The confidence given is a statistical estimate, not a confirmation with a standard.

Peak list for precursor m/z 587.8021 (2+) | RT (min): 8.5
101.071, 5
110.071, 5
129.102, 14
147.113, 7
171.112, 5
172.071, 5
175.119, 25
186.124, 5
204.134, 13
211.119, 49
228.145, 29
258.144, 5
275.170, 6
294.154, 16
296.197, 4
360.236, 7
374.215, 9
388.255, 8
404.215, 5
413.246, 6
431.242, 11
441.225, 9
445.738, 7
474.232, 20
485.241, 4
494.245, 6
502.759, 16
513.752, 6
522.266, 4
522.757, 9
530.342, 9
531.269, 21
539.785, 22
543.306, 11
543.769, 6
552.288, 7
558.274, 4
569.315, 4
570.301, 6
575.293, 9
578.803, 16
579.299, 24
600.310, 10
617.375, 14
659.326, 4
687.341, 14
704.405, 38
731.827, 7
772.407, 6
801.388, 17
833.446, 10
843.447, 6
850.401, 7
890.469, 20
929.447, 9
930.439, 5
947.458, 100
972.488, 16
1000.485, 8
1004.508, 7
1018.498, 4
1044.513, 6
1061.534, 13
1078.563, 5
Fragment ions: 947.458 (y8) | 211.119 (b2-NH3) | 228.145 (b2) | 175.119 (y1) | 474.232 (y8++) | 801.388 (b7) | 972.488 (a9) | 687.341 (y6) | 600.310 (y5) | 374.215 (y3) | 575.293 (b5) | 929.447 (b8) | 1000.485 (b9) | 552.288 (y9++) | 850.401 (y7) | 543.769 (y9-NH3++) | 101.071 (immonium Q) | 930.439 (y8-NH3)
Ranked matches:
* ARPYSPEQAR (very strong)
Calculated monoisotopic mass: 1173.5891 Da | Mass error: +0.5 ppm | Share of listed intensity explained: 44% | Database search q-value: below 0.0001 | Protein: Extracellular solute-binding protein family 5 (Amuc_1853, B2UN56) | Residues: 461-470 | Neutral mass: 1173.590 Da

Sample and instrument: The material is from Akkermansia muciniphila ATCC BAA-835. The sample: strain: MucT (ATCC BAA-835); material: cells; medium: basal medium; treatment: vehicle control; time: 21 h. The protein sample was treated with trypsin for digestion. For these measurements the instrument was Orbitrap Exploris 480 and fragmentation was done by HCD.